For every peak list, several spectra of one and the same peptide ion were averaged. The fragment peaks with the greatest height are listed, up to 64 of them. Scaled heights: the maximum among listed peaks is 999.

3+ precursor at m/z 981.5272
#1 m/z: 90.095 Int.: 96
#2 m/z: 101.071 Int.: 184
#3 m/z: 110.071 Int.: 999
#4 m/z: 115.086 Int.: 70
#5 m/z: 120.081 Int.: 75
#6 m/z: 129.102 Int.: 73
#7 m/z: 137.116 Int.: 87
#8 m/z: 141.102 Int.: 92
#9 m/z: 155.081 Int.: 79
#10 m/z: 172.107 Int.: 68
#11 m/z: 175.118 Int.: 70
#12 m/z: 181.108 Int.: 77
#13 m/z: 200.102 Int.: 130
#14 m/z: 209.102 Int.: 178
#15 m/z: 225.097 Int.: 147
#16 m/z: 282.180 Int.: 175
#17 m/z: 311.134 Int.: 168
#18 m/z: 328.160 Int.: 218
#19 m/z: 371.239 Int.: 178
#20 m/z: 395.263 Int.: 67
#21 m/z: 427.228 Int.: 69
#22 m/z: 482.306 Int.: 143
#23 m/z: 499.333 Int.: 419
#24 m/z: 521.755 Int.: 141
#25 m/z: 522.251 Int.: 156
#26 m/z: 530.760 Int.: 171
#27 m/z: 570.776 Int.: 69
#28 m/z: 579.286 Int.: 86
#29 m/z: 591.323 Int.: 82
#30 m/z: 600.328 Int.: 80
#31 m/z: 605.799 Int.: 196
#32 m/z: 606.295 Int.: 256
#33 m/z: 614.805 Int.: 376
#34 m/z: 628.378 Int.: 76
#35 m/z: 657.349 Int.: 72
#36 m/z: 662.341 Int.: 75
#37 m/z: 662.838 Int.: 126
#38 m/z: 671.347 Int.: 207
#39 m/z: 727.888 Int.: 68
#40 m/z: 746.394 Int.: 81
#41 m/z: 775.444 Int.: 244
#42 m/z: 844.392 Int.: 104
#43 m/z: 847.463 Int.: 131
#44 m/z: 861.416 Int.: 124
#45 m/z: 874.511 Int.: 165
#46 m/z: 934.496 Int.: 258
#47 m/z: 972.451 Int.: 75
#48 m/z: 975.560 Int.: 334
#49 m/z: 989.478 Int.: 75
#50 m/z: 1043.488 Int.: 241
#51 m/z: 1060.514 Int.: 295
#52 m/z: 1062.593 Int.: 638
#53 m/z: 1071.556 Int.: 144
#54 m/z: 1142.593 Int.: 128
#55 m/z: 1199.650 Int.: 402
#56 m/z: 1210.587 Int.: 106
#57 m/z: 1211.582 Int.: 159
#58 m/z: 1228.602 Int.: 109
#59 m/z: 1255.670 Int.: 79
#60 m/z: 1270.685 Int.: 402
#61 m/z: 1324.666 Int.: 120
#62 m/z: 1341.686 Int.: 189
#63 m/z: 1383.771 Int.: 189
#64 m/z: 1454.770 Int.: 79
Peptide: QAQVVM(cam)HDQAPALIIAHSTVFEPVRK - toss-up; QAQVVMH(cam)DQAPALIIAHSTVFEPVRK - long shot; QAQVVMHD(cam)QAPALIIAHSTVFEPVRK - long shot
Protein: Dipeptide-binding protein (dppA, P23847)
Position in protein: 489-514
Marked peaks under the best match:
mz,ion
101.071,a1
110.071,immonium H
120.081,immonium F
129.102,y1-H2O
172.107,a2
181.108,int(AH-CO)
200.102,b2
209.102,int(AH)
225.097,int(HS)
282.180,int(PAL)
311.134,b3-NH3
328.160,b3
395.263,int(PALI)
427.228,b4
482.306,y4-NH3
499.333,y4
591.323,y10-H2O(2+)
600.328,y10(2+)
628.378,y5
775.444,y6
874.511,y7
975.560,y8
1062.593,y9
1199.650,y10
1270.685,y11
1383.771,y12

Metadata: The biological source of the sample is Escherichia coli. Fragmentation was carried out by HCD.